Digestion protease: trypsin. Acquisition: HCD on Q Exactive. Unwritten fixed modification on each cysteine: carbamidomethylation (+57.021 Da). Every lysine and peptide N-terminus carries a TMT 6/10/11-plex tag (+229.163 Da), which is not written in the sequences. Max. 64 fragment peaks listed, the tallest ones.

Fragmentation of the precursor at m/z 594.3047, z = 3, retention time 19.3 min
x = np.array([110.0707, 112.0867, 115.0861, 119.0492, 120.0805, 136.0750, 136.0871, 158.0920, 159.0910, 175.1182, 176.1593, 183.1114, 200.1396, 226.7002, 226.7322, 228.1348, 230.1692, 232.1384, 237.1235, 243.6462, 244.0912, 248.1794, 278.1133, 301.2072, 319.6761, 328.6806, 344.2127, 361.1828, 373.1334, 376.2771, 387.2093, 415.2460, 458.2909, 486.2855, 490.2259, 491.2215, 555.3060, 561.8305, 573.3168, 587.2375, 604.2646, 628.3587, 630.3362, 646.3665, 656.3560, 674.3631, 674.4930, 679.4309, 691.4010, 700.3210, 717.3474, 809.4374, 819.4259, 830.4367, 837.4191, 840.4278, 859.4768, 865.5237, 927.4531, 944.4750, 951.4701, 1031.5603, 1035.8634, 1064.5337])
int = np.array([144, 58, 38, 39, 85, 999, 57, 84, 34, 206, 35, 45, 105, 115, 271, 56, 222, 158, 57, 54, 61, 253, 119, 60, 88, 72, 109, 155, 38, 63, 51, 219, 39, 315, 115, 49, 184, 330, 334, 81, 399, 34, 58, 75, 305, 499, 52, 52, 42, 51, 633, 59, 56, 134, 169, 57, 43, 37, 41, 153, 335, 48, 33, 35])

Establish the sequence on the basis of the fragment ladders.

Precursor (3+) at m/z 594.3047: neutral mass 1779.892 Da.

Take water plus a proton (19.018) as the start and read the y series from the C-terminus:
y1 175.1182: +156.1004 = R
y2 232.1384: +57.0202 = G
y3 361.1828: +129.0444 = E
y4 490.2259: +129.0431 = E
y5 604.2646: +114.0387 = N
y6 717.3474: +113.0828 = L/I
y7 830.4367: +113.0893 = L/I
y8 944.4750: +114.0383 = N
Delta (MH+ - last y): 836.42 = an open gap

Take a proton (1.007) as the start and read the b series from the N-terminus:
b1 344.2127: +343.2054 = N with the terminal +229.16
b2 415.2460: +71.0333 = A
b3 486.2855: +71.0395 = A
b4 573.3168: +87.0313 = S
b5 674.3631: +101.0463 = T
b6 837.4191: +163.0560 = Y
b7 951.4701: +114.0510 = N

The matched sequence, NAASTYNILNEEGR, has a theoretical mass of 1779.895 Da. The mass differences alone cannot distinguish L from I.

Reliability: near certain
Fragment annotation: Y immonium at 136.0750, y6 at 717.3474, b5 at 674.3631, y5 at 604.2646, b7 at 951.4701, b4 at 573.3168, b3 at 486.2855, b5-H2O at 656.3560, intact tag at 230.1692, b2 at 415.2460, y1 at 175.1182, b4-H2O at 555.3060, b6 at 837.4191, y2 at 232.1384, y3 at 361.1828, y8 at 944.4750, y7 at 830.4367, internal YN at 278.1133, y4 at 490.2259, b1 at 344.2127, internal NI-CO at 200.1396, y1-NH3 at 158.0920, y5-NH3 at 587.2375, a5 at 646.3665, internal NE at 244.0912, a6 at 809.4374, R-NH3 immonium at 112.0867, internal NI at 228.1348, b6-H2O at 819.4259, y6-NH3 at 700.3210, y4 isotope at 491.2215, y8-NH3 at 927.4531, a3 at 458.2909, internal NEE at 373.1334, b8 at 1064.5337